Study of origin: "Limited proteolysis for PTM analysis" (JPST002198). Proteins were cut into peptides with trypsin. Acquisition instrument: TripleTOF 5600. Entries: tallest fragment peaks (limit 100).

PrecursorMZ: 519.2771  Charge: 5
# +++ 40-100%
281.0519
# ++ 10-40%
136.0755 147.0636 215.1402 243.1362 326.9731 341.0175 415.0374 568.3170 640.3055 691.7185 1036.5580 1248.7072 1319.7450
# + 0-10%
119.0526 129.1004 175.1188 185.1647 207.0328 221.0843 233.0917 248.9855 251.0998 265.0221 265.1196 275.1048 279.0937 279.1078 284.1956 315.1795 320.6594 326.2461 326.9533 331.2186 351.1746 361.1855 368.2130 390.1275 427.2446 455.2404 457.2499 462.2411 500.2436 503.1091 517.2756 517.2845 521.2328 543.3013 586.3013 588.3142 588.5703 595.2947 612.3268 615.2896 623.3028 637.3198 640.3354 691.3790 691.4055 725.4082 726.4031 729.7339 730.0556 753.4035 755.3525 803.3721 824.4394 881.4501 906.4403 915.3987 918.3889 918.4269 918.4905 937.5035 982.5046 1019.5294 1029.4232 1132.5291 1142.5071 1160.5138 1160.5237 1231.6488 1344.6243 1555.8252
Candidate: LEYDPNRSANIALVLYKDGERR, firm, 99%
Molecular formula: C113H182N34O36
Mass error: +1.4 ppm
Bonds covered: 12 of 21
Organism: Escherichia coli
Observed mass: 2591.349 Da
Order taken from the database: L1-E2, P5-N10, Y16-D18, G19-E20
Identified fragments:
* 175.1188 = y1+
* 331.2186 = y2+
* 517.2845 = y4+
* 462.2411 = y7++
* 1036.5580 = y8+
* 568.3170 = y9++
* 1248.7072 = y10+
* 1319.7450 = y11+
* 691.3790 = y18+++
* 729.7339 = y19+++
* 243.1362 = b2+
* 521.2328 = b4+
* 1160.5237 = b10+
* 637.3198 = b11++
* 615.2896 = y5-NH3+
* 906.4403 = y7-NH3+
* 1019.5294 = y8-NH3+
* 1231.6488 = y21-NH3++
* 1142.5071 = b10-H2O+
* 215.1402 = a2+
* 284.1956 = internal-ALV
* 315.1795 = internal-RSA
* 326.2461 = internal-LVL
* 455.2404 = internal-PNRS
* 136.0755 = immonium Y
* 691.7185 = y18+++ 13C